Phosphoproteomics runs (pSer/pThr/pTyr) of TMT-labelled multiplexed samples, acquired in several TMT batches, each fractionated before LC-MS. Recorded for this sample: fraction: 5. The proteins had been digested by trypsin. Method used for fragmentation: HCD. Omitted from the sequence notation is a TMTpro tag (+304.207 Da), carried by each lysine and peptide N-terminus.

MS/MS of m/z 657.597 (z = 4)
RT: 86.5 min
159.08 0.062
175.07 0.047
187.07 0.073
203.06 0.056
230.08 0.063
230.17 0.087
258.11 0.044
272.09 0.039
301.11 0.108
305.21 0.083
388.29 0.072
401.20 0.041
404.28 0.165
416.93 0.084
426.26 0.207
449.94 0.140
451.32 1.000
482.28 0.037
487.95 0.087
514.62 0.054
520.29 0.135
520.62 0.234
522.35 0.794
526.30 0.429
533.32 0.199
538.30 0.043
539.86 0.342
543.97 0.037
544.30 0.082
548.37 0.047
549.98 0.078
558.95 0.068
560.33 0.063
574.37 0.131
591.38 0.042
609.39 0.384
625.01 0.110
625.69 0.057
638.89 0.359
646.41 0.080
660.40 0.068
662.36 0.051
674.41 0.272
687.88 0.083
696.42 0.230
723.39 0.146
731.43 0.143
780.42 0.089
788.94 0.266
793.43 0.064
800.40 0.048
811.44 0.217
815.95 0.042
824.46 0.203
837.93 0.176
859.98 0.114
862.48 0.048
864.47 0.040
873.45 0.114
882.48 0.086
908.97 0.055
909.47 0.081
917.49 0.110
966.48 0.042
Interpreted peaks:
| m/z | ion |
|---|---|
| 159.08 | SA internal |
| 175.07 | SS internal |
| 187.07 | DA internal |
| 203.06 | DS internal |
| 230.08 | ND internal |
| 258.11 | DAA internal |
| 301.11 | AND internal |
| 305.21 | whole tag |
| 404.28 | b1 |
| 451.32 | y1 |
| 522.35 | y2 |
| 533.32 | b2 |
| 539.86 | b4^2+ |
| 574.37 | b5-H3PO4^2+ |
| 591.38 | y3-H2O |
| 609.39 | y3 |
| 638.89 | b6-H3PO4^2+ |
| 646.41 | b3 |
| 674.41 | b7-H3PO4^2+ |
| 687.88 | b6^2+ |
| 696.42 | y4 |
| 723.39 | b7^2+ |
| 731.43 | b8-H3PO4^2+ |
| 780.42 | b8^2+ |
| 788.94 | b9-H3PO4^2+ |
| 793.43 | y5-H2O |
| 811.44 | y5 |
| 824.46 | b10-H3PO4^2+ |
| 837.93 | b9^2+ |
| 859.98 | b11-H3PO4^2+ |
| 864.47 | y6-H2O |
| 873.45 | b10^2+ |
| 882.48 | y6 |
| 908.97 | b11^2+ |
| 909.47 | b11^2+ isotope |
| 917.49 | b12-H3PO4^2+ |
| 966.48 | b12^2+ |
Leading candidate: VELKS[Phospho]EANDAADSSAK
How sure: confident
Modified residues: phosphorylation on S5
Intensity explained: 73%
Bond coverage: 14 of 15
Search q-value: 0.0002
Precursor neutral mass: 2626.359 Da
Order not fixed by the main ion series: S5-E6